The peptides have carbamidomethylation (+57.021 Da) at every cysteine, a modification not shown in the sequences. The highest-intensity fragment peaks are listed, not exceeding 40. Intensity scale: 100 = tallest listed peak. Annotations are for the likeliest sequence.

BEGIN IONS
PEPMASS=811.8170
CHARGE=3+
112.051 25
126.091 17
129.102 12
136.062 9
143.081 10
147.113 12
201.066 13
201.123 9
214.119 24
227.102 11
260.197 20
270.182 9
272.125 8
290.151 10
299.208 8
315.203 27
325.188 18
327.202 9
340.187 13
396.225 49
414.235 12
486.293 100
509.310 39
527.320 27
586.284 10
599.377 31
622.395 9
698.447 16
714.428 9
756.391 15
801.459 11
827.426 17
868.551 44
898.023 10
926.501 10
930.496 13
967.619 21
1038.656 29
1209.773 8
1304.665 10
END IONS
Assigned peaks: no assignments
Peptide matches: not identified
Neutral mass: 2432.429 Da

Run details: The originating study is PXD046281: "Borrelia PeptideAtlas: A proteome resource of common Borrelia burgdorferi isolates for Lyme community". Species of origin: Borreliella burgdorferi. Recorded for this sample: run type: fraction series; strain: B31-5A4; extract: total proteome, high pH reversed-phase fractionation; fraction: fraction 1.